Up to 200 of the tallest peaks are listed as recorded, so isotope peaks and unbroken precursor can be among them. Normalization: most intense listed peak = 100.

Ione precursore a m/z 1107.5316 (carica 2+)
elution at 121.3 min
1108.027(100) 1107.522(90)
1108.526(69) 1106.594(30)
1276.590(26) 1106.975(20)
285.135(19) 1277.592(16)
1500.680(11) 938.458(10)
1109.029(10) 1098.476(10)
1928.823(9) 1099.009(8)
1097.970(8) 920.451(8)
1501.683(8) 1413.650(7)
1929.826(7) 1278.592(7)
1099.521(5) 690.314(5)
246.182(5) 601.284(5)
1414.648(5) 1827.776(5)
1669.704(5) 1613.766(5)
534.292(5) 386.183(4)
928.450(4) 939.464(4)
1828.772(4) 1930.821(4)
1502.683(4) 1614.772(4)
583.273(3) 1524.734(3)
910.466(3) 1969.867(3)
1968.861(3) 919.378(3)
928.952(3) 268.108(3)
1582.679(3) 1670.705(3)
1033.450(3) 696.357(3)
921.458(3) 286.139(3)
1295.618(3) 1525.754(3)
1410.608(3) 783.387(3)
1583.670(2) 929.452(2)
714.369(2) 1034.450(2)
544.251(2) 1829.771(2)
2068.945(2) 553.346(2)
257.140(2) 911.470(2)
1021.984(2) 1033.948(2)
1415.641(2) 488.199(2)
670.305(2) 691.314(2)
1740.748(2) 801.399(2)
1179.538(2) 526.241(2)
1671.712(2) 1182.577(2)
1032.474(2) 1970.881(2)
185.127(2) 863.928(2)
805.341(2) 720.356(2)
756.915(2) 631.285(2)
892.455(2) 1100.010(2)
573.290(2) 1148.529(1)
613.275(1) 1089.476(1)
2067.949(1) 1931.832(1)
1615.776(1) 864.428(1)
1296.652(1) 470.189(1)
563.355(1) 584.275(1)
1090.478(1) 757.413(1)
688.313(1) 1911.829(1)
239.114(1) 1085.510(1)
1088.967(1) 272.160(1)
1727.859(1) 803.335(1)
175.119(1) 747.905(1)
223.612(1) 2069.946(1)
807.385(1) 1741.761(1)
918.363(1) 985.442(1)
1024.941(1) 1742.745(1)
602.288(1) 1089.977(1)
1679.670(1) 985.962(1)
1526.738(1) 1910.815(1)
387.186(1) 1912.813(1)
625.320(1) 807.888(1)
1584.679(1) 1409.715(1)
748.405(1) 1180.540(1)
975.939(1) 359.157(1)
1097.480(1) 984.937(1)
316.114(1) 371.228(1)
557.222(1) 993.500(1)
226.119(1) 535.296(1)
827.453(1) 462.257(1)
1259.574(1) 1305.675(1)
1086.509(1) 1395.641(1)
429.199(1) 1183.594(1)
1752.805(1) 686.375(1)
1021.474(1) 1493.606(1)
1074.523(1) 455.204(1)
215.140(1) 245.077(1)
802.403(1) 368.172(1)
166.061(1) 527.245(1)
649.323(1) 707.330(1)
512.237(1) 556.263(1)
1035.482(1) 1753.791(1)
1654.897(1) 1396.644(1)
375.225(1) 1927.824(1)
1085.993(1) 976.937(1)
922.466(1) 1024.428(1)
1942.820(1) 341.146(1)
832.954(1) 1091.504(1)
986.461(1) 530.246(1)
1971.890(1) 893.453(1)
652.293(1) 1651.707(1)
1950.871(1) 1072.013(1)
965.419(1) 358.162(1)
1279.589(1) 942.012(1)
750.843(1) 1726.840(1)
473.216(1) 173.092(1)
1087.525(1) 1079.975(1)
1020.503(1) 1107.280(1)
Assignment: ATADELLSHPFLNDC(nem)SEVK [99%]
Modifications: N-ethylmaleimide on C15
Formula: C96H148N24O34S
Matched intensity: 66%
Backbone bonds with an ion: 18 of 18
Stretches of unproven order: none
Peak annotations: 173.092 b2, 226.119 b3-H2O, 245.077 internal DE, 246.182 y2, 316.114 internal ADE, 341.146 b4-H2O, 358.162 internal DEL, 359.157 b4, 375.225 y3, 429.199 internal ADEL, 462.257 y4, 470.189 b5-H2O, 488.199 b5, 573.290 a6, 583.273 b6-H2O, 584.275 b6-H2O M+1, 601.284 b6, 602.288 b6 M+1, 686.375 a7, 690.314 y5, 691.314 y5 M+1, 696.357 b7-H2O, 707.330 y11²⁺, 714.369 b7, 750.843 y12²⁺, 783.387 b8-H2O, 801.399 b8, 802.403 b8 M+1, 805.341 y6, 807.385 y13²⁺, 807.888 y13²⁺ M+1, 863.928 y14²⁺, 864.428 y14²⁺ M+1, 910.466 a9, 911.470 a9 M+1, 919.378 y7, 920.451 b9-H2O, 921.458 b9-H2O M+1, 922.466 b9-H2O M+2, 928.450 y15²⁺, 928.952 y15²⁺ M+1, 929.452 y15²⁺ M+2, 938.458 b9, 939.464 b9 M+1, 975.939 b17-H2O²⁺, 984.937 b17²⁺, 985.442 b17²⁺ M+1, 985.962 y16²⁺, 986.461 y16²⁺ M+1, 1021.474 y17²⁺, 1032.474 y8, 1072.013 y18²⁺, 1099.009 prec-NH3²⁺, 1107.522 prec²⁺, 1108.027 prec²⁺ M+1, 1108.526 prec²⁺ M+2, 1109.029 prec²⁺ M+3, 1179.538 y9, 1180.540 y9 M+1, 1182.577 b11, 1259.574 y10-NH3, 1276.590 y10, 1277.592 y10 M+1, 1278.592 y10 M+2, 1279.589 y10 M+3, 1395.641 y11-H2O, 1396.644 y11-H2O M+1, 1409.715 b13, 1413.650 y11, 1414.648 y11 M+1, 1415.641 y11 M+2, 1500.680 y12, 1501.683 y12 M+1, 1502.683 y12 M+2, 1524.734 b14, 1613.766 y13, 1614.772 y13 M+1, 1615.776 y13 M+2, 1726.840 y14, 1752.805 b15, 1950.871 b17-H2O, 1968.861 b17, 1969.867 b17 M+1, 1970.881 b17 M+2, 1971.890 b17 M+3, 2067.949 b18, 2068.945 b18 M+1, 2069.946 b18 M+2

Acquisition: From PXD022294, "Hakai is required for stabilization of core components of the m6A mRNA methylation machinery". The sample was taken from Drosophila melanogaster. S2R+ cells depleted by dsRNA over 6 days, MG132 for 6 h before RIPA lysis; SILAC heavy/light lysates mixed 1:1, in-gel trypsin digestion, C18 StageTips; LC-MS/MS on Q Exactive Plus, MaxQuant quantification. The sample: strain: S2R+; material: cells; silac mix: Hakai knockdown (heavy) vs lacZ control knockdown (light), forward. Enzymatic digestion was performed using trypsin. Instrument and fragmentation method: Q Exactive Plus, HCD.